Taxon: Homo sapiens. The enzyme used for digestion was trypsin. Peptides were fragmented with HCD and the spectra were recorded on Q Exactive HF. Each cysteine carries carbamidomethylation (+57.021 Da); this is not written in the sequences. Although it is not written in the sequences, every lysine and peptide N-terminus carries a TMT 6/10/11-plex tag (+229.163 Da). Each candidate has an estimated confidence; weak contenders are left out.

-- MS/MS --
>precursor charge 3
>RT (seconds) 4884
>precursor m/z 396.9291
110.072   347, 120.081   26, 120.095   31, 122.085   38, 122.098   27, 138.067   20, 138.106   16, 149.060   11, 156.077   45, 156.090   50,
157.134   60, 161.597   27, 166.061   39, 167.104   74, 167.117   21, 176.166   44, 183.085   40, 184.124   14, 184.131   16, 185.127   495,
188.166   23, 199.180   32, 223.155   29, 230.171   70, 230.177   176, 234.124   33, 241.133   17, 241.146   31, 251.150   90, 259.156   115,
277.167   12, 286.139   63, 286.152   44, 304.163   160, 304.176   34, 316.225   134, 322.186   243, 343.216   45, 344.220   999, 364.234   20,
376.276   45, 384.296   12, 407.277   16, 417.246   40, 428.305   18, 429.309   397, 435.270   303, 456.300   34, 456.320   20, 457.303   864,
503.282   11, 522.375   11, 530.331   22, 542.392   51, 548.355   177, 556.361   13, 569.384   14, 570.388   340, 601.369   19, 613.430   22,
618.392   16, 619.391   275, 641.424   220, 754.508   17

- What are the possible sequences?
  - NLIAATK (confidence 0.85)

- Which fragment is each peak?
  * 230.17 = cleaved tag
* 316.23 = a1
* 344.22 = b1
* 376.28 = y1
* 429.31 = a2
* 457.30 = b2
* 542.39 = a3
* 548.36 = y3
* 570.39 = b3
* 613.43 = a4
* 619.39 = y4
* 641.42 = b4

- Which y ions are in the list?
  y1, y3 and y4.

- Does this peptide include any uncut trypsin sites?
  No missed cleavages.

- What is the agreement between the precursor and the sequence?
  The error is +0.9 ppm relative to the theoretical m/z of 396.9287.

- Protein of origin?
  Rho GTPase-activating protein 10 (ARHGAP10, A1A4S6), residues 45 to 51.